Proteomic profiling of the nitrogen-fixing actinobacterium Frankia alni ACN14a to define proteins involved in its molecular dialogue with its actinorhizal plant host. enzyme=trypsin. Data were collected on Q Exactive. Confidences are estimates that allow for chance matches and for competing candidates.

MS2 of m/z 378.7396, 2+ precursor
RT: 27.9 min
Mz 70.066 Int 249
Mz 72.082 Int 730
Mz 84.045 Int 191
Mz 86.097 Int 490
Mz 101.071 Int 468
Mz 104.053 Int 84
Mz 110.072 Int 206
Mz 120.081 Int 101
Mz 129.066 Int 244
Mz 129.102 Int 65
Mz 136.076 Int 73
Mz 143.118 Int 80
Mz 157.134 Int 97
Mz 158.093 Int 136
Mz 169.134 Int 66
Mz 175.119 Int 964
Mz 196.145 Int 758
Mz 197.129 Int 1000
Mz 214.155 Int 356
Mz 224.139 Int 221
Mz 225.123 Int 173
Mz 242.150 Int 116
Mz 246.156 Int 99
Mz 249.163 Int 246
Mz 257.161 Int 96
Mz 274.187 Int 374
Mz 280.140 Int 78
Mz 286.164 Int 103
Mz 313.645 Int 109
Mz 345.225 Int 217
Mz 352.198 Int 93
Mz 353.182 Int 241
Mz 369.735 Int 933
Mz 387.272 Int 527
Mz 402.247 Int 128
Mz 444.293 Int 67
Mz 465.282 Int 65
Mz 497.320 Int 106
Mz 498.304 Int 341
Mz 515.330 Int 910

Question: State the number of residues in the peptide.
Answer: 7 amino acid residues.

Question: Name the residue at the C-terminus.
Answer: Arginine (R)

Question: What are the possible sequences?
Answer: QILGLGR
Confidence: 90%
Other contenders: AGLGLLGR (5%)
More than one peptide fits the precursor and some of the fragments.

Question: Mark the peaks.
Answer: immonium Q-NH3 (84.045) | immonium L/I (86.097) | a1+ (101.071) | y1-NH3+ (158.093) | y1+ (175.119) | a2+ (214.155) | b2-H2O+ (224.139) | b2-NH3+ (225.123) | b2+ (242.150) | y3+ (345.225) | precursor-H2O++ (369.735) | y4+ (402.247) | y5-NH3+ (498.304) | y5+ (515.330)

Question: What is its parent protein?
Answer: Uncharacterized protein (FRAAL0289, Q0RTY0), residues 159 to 165.

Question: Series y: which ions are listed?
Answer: y1, y3, y4 and y5.

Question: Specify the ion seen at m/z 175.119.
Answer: m/z 175.119 is assigned as y1+, that is, the last residue (R), charge 1+.